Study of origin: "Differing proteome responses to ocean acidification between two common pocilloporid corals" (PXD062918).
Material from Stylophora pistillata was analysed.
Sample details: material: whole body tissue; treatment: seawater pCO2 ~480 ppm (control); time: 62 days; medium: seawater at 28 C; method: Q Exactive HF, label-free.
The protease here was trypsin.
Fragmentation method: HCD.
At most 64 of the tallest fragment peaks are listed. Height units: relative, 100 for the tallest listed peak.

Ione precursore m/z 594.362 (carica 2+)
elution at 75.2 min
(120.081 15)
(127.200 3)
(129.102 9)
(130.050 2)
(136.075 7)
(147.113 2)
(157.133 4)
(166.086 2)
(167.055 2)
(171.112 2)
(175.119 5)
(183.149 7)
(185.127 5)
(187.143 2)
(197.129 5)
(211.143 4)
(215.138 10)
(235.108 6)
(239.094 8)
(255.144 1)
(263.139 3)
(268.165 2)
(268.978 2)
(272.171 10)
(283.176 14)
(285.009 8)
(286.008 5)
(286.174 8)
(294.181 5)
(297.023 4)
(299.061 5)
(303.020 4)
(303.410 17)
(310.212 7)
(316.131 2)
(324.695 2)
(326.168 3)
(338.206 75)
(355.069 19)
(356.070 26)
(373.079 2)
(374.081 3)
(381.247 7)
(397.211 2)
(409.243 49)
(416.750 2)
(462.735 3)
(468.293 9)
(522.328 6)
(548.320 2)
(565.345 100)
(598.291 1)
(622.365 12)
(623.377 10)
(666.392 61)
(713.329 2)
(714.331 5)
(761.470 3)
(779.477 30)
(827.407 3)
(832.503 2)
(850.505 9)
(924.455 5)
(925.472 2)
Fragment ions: 175.12 -> y_1 +R, 272.17 -> y_2 +P, 468.29 -> y_4 +PV, 565.35 -> y_5 +P, 283.18 -> y_5++, 666.39 -> y_6 +T, 779.48 -> y_7 +L, 850.51 -> y_8 +A, 338.21 -> b_3 +(pyro)-QIL, 409.24 -> b_4 +A, 522.33 -> b_5 +L, 623.38 -> b_6 +T, 255.14 -> y_2-NH3, 548.32 -> y_5-NH3, 324.70 -> y_6-H2O++, 761.47 -> y_7-H2O, 832.50 -> y_8-H2O, 416.75 -> y_8-H2O++, 197.13 -> a_2, 310.21 -> a_3, 381.25 -> a_4, 157.13 -> internal LA-CO, 185.13 -> internal LA, 187.14 -> internal LT-CO, 215.14 -> internal LT, 268.17 -> internal ALT-H2O, 286.17 -> internal ALT, 294.18 -> internal PPV
ID: (pyro)-QILALTPPVPR (prob. 75%); alternatively (pyro)-QLLALTPPVPR (prob. 25%)
These differ only by I and L, which have the same mass.
Neutral mass: 1186.709 Da